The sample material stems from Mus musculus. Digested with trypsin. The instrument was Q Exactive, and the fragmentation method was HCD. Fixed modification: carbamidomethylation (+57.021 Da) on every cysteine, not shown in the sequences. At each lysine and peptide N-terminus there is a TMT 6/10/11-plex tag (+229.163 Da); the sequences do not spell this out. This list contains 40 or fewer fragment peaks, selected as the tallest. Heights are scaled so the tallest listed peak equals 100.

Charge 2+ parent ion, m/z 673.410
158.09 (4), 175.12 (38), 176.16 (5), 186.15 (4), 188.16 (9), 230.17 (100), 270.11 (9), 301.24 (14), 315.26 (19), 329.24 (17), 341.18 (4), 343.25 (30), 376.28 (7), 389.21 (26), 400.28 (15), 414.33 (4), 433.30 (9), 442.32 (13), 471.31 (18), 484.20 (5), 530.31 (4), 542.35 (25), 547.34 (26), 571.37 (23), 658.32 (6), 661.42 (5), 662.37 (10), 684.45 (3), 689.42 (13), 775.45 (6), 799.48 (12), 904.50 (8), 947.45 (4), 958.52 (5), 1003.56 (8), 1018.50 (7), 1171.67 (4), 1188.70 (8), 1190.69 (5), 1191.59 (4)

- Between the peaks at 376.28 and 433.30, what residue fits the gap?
  For a gap of 57.02, the match is glycine (G), with residue mass 57.02.

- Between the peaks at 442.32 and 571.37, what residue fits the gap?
  The spacing of 129.05 matches glutamate (E), whose residue mass is 129.04.

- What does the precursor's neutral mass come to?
  1344.805 Da. Working: subtract the proton mass 1.00728 from the m/z, then multiply by 2.

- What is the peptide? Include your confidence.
  - LVEIDNGK	secure

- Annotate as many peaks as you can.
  {"230.17": "intact tag", "315.26": "a1", "343.25": "b1", "376.28": "y1", "414.33": "a2", "433.30": "y2", "442.32": "b2", "530.31": "y3-17", "547.34": "y3", "571.37": "b3", "662.37": "y4", "684.45": "b4", "775.45": "y5", "799.48": "b5", "904.50": "y6", "1003.56": "y7"}
Probable second peptide in the scan: VAAAFPGDVDR (2+, m/z 673.87): y1 175.12, y3 389.21, b2 400.28, b3 471.31, b4 542.35, y6 658.32, b5 689.42, y9 947.45, b8 958.52, y10 1018.50